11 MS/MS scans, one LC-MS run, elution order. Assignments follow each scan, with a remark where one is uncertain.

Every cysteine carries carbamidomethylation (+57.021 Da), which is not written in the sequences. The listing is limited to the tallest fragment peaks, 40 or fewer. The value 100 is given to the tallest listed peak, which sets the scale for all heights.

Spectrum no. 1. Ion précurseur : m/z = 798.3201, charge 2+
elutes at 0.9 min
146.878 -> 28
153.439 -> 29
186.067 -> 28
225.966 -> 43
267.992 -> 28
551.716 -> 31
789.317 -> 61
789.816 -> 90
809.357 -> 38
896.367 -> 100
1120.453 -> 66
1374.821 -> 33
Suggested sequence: CESVSHSDSSSGSGGR
Certainty: 60%
Other possibilities: -
What each peak is: precursor-H2O^2+ 789.317, precursor-NH3^2+ 789.816, y10 896.367, y12 1120.453

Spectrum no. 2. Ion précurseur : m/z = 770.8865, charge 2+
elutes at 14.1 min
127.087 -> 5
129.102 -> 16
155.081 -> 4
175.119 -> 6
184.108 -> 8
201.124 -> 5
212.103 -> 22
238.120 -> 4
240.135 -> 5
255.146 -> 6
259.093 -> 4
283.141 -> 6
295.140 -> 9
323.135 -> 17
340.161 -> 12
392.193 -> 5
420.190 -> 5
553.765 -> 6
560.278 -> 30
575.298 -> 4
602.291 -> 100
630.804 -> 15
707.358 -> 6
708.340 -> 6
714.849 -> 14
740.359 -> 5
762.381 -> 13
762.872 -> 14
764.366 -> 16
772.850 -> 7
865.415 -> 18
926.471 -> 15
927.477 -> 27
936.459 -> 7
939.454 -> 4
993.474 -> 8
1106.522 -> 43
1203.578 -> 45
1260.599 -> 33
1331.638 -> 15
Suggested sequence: EVEEKPGPTPWGSK
Certainty: 60%
Other possibilities: -
What each peak is: y1-H2O 129.102, a2 201.124, precursor-NH3^2+ 762.381, y9 926.471

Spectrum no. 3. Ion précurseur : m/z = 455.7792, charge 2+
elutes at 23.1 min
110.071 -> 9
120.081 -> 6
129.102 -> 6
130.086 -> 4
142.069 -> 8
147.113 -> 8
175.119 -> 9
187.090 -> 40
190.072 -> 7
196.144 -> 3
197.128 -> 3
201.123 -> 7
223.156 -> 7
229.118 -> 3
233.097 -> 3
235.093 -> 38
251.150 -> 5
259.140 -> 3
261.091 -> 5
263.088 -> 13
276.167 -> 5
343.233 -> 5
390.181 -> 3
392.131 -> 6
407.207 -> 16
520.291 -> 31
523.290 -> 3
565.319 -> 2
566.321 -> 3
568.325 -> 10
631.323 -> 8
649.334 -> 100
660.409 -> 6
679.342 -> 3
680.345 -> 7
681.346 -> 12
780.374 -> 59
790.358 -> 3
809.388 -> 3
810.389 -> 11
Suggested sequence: HIAVFPVK
Certainty: 90%
Other possibilities: -
Order not fixed by the main ion series: H1-I2, A3-F5, P6-V7
What each peak is: imm H 110.071, imm F 120.081, y1-H2O 129.102, y1-NH3 130.086, y1 147.113, a2 223.156, b2 251.150, y3 343.233, b5 568.325, y6 660.409
Likely co-fragmented peptide: MMEIMTR, charge 2, m/z 456.21; its peaks: y1 175.119, b2 263.088, y2 276.167, b3 392.131, y3 407.207, y4 520.291, y5 649.334, y6 780.374

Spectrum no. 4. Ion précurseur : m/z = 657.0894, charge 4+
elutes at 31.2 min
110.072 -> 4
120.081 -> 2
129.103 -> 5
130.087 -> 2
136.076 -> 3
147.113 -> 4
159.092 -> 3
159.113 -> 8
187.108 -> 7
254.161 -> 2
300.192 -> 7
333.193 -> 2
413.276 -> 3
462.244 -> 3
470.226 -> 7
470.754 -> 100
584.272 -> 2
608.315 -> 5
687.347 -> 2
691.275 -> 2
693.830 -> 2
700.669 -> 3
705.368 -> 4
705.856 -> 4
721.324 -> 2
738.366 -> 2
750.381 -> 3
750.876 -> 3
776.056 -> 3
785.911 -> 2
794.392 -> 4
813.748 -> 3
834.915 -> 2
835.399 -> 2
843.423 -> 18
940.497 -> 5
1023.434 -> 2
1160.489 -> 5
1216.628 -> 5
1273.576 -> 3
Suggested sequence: SVILLHACAHNPTGVDPRPEQWK
Certainty: 90%
Other possibilities: -
Order not fixed by the main ion series: S1-V2, H6-N11, P12-V15, P17-R18, P19-Q21
What each peak is: imm H 110.072, y1-H2O 129.103, y1-NH3 130.087, y1 147.113, imm W 159.092, a2 159.113, b2 187.108, PR internal 254.161, b3 300.192, y2 333.193, b4 413.276, y7-NH3^2+ 462.244, PTGVD internal 470.226, y7^2+ 470.754, PRPEQ internal 608.315, y5 687.347, y18^3+ 700.669, y12^2+ 705.368, y19^3+ 738.366, y20^3+ 776.056, b15^2+ 785.911, PRPEQW internal 794.392, y21^3+ 813.748, b16-NH3^2+ 834.915, b16^2+ 843.423, y7 940.497, b11 1216.628

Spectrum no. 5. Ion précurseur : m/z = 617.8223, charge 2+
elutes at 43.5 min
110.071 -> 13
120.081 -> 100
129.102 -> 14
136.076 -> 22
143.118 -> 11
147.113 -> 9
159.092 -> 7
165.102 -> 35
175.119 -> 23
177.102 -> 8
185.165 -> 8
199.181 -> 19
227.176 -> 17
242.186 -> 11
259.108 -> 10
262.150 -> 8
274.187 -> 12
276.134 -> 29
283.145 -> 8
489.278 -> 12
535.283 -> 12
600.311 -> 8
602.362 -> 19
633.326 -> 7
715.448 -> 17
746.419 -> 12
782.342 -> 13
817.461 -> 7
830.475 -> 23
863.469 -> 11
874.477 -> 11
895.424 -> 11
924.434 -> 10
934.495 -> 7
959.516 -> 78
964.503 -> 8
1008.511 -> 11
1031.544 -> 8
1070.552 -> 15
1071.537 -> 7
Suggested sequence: FQEDLLNISR
Certainty: 99%
Other possibilities: -
Order not fixed by the main ion series: F1-Q2, N7-I8
What each peak is: imm F 120.081, y1 175.119, LL-CO internal 199.181, LL internal 227.176, b2-NH3 259.108, y2 262.150, b2 276.134, y4 489.278, y9-H2O^2+ 535.283, y5 602.362, y6 715.448, y7 830.475, y8 959.516, y9-NH3 1070.552

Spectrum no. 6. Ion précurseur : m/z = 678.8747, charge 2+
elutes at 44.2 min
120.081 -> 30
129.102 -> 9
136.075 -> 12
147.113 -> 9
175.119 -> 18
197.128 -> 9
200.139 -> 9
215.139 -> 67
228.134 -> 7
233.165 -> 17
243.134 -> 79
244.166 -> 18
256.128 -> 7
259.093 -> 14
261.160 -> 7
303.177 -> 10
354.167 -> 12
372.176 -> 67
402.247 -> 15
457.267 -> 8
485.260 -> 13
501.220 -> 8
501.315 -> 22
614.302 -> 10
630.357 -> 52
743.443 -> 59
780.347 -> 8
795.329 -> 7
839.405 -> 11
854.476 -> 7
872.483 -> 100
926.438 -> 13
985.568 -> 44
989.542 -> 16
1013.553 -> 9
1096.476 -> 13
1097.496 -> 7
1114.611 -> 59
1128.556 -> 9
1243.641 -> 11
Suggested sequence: LEEIEIEVVQR
Certainty: 99%
Other possibilities: -
Order not fixed by the main ion series: none
What each peak is: y1 175.119, VQ-CO internal 200.139, a2 215.139, VQ internal 228.134, b2 243.134, EE internal 259.093, y2 303.177, b3-H2O 354.167, b3 372.176, y3 402.247, a4 457.267, b4 485.260, EEIE internal 501.220, y4 501.315, b5 614.302, y5 630.357, y6 743.443, y7-H2O 854.476, y7 872.483, y8 985.568, y9 1114.611, y10 1243.641

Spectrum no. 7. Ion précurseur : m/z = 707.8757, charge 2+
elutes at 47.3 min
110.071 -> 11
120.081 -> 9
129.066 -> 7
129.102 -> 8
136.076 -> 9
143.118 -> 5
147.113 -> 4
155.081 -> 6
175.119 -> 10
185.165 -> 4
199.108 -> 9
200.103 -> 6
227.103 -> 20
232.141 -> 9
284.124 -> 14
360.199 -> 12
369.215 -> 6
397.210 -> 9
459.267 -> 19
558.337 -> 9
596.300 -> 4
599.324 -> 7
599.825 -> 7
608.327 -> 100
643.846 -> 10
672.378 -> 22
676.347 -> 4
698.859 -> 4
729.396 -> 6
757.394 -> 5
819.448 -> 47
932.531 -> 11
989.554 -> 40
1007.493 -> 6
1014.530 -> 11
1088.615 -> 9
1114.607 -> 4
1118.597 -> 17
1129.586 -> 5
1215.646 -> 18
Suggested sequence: AGAPEGLFNVVQGR
Certainty: 99%
Other possibilities: -
Order not fixed by the main ion series: A1-G2
What each peak is: imm F 120.081, b2 129.066, y1 175.119, PE-CO internal 199.108, b3 200.103, PE internal 227.103, y2 232.141, PEG internal 284.124, y3 360.199, PEGL internal 397.210, y4 459.267, y5 558.337, b7 596.300, y11-H2O^2+ 599.324, y11-H2O^2+ isotope 599.825, y11^2+ 608.327, y12^2+ 643.846, y6 672.378, y7 819.448, y8 932.531, y9 989.554, y10 1118.597, y11 1215.646

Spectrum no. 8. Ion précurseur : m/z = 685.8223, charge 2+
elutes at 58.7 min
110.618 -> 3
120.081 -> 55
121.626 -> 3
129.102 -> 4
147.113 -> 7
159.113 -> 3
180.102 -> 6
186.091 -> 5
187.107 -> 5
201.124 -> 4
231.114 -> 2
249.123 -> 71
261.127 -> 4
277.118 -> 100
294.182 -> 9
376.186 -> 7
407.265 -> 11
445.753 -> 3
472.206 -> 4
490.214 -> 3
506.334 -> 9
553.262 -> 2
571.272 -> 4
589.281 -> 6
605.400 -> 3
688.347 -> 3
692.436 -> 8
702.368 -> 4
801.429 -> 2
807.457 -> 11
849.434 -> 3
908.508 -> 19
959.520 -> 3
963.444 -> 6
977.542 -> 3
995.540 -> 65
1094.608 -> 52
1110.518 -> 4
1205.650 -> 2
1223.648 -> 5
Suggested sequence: LM(ox)FPCPFSPMK
Certainty: 90%
Other possibilities: -
Order not fixed by the main ion series: L1-M2, P4-M10
What each peak is: imm F 120.081, y1-H2O 129.102, y1 147.113, b2 261.127, y6-H2O 688.347, y8 963.444, y9 1110.518
Likely co-fragmented peptide: FEVSTDSVVLFK, charge 2, m/z 685.86; its peaks: b2 277.118, y2 294.182, b3 376.186, y3 407.265, y4 506.334, y5 605.400, y6 692.436, y7 807.457, y8 908.508, y9 995.540, y10 1094.608, y11 1223.648

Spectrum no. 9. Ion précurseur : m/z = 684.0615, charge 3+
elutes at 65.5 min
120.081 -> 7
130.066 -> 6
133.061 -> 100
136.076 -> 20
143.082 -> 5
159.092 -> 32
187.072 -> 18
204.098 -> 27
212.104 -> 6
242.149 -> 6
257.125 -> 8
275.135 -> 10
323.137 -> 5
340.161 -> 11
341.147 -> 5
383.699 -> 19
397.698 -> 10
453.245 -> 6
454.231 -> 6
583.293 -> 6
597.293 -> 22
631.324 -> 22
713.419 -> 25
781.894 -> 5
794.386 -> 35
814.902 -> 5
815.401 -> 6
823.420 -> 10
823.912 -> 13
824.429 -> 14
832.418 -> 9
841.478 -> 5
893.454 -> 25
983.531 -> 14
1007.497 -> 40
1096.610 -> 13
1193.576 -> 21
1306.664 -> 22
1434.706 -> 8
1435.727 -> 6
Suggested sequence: KGPNIVGPYGLLQPIADGIK
Certainty: 60%
Other possibilities: -
What each peak is: imm Y 136.076, y7 713.419, y8 841.478, b10 983.531, b11 1096.610

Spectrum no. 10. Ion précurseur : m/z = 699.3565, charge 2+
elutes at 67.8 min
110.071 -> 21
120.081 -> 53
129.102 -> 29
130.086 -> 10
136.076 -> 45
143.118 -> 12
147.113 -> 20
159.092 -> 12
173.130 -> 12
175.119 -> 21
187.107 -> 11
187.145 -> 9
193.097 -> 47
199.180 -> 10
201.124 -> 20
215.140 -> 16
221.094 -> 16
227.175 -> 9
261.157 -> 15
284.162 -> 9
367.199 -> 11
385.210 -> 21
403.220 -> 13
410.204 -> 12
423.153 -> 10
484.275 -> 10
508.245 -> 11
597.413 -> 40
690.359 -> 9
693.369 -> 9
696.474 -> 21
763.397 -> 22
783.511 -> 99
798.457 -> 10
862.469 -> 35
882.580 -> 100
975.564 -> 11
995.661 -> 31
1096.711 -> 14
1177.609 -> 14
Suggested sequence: GYSDIVEM(ox)LLNK
Certainty: 99%
Other possibilities: -
Order not fixed by the main ion series: G1-Y2, S3-D4, E7-L10
What each peak is: y1-H2O 129.102, y1-NH3 130.086, imm Y 136.076, y1 147.113, a2 193.097, b2 221.094, y2 261.157, b4 423.153, precursor-H2O^2+ 690.359, y6 763.397, y7 862.469, y8 975.564, y10 1177.609
Likely co-fragmented peptide: ISTTLVSVPLIVR, charge 2, m/z 699.44; its peaks: y1 175.119, b2 201.124, b4 403.220, y5 597.413, y6 696.474, y7 783.511, y8 882.580, y9 995.661, y10 1096.711

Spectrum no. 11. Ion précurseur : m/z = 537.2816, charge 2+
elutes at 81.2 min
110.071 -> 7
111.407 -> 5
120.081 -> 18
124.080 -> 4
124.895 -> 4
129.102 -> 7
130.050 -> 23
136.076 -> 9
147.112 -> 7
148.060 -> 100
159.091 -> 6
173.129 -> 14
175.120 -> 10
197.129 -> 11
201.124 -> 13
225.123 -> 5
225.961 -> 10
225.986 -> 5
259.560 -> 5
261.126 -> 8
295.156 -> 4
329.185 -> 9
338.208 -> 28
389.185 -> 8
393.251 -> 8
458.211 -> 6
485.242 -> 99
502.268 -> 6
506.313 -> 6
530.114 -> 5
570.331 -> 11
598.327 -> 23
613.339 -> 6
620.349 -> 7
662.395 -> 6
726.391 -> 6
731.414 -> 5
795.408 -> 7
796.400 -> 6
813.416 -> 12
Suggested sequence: (pyro)-QLLM(ox)LQSLE
Certainty: 99%
Other possibilities: -
Order not fixed by the main ion series: Q1-L2
What each peak is: y1-H2O 130.050, y1 148.060, SL-CO internal 173.129, a2 197.129, SL internal 201.124, b2 225.123, LM(ox) internal 261.126, LQS internal 329.185, b3 338.208, M(ox)LQ internal 389.185, b4 485.242, LM(ox)LQ internal 502.268, a5 570.331, b5 598.327, b6 726.391, b7-H2O 795.408, b7-NH3 796.400, b7 813.416

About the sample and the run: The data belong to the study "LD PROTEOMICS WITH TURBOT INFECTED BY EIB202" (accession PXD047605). The sample was taken from Scophthalmus maximus. Recorded for this sample: material: liver lipid droplets; time: 48 hours post-injection; treatment: PBS injection (control). The peptides result from digestion with trypsin. Instrument and fragmentation method: Q Exactive HF, HCD.